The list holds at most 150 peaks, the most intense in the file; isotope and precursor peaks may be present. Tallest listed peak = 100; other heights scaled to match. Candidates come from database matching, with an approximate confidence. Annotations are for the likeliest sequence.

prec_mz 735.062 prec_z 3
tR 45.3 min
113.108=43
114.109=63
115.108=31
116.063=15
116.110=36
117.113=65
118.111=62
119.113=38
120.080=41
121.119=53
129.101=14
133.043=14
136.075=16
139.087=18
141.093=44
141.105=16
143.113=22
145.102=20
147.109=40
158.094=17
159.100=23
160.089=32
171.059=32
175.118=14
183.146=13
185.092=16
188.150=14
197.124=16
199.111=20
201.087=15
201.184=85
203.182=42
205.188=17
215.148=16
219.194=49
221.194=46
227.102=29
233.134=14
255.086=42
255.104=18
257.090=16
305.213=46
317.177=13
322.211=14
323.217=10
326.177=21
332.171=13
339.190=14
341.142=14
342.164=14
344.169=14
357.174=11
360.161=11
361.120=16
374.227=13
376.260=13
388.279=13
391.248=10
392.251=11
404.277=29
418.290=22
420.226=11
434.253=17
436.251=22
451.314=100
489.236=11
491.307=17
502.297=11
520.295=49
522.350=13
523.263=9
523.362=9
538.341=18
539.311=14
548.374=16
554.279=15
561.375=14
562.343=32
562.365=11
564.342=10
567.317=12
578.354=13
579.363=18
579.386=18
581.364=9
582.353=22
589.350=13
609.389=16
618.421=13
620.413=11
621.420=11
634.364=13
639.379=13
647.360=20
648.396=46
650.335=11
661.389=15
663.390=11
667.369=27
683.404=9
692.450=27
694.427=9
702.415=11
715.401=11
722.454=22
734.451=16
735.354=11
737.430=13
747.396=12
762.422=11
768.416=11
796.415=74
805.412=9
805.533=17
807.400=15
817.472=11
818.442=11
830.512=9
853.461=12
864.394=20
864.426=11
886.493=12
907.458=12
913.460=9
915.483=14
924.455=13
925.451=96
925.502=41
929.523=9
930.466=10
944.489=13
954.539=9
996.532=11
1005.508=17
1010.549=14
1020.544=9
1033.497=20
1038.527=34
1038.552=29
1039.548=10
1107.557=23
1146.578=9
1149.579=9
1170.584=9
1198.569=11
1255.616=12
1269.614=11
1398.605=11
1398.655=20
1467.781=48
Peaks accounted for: 451.314 -> y1+ +K(itraq8), 579.386 -> y2+ +Q, 692.450 -> y3+ +L, 805.533 -> y4+ +L, 392.251 -> b1+ +(itraq8)-S, 520.295 -> b2+ +Q, 667.369 -> b3+ +F, 796.415 -> b4+ +E, 925.451 -> b5+ +E, 1038.552 -> b6+ +L, 1198.569 -> b7+ +C(cam), 1269.614 -> b8+ +A, 1398.655 -> b9+ +E, 562.343 -> y2-NH3+, 502.297 -> b2-H2O+, 650.335 -> b3-NH3+, 907.458 -> b5-H2O+, 1020.544 -> b6-H2O+, 639.379 -> a3+, 768.416 -> a4+, 1010.549 -> a6+, 133.043 -> Imm-C(cam), 305.213 -> tag ion, 113.108 -> reporter ion, 114.109 -> reporter ion, 115.108 -> reporter ion, 116.110 -> reporter ion, 117.113 -> reporter ion, 118.111 -> reporter ion, 119.113 -> reporter ion, 121.119 -> reporter ion, 1039.548 -> b6+ isotope
Best hit: (itraq8)-SQFEELC(cam)AELLQK(itraq8)
Match probability: 99%
Other possibilities: -
Mods: an iTRAQ 8-plex tag on the N-terminus, carbamidomethylation on C7 and an iTRAQ 8-plex tag on K13
Molecular formula: C83[13C]14H159N23[15N]2O30S
Share of listed intensity explained: 34%
Observed mass: 2202.164 Da

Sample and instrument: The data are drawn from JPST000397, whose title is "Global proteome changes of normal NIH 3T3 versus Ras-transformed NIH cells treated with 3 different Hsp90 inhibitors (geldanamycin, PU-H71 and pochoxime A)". The sample comes from Mus musculus. Recorded for this sample: material: cultured fibroblast cells; time: 24 h treatment; medium: DMEM with 10% fetal bovine serum; mixed in run: normal NIH-3T3 and Ras-transformed NIH-3T3 cells treated with vehicle (DMSO), geldanamycin, PU-H71 or pochoxime A. For digestion, trypsin was used. Note that the instrument was TripleTOF 5600.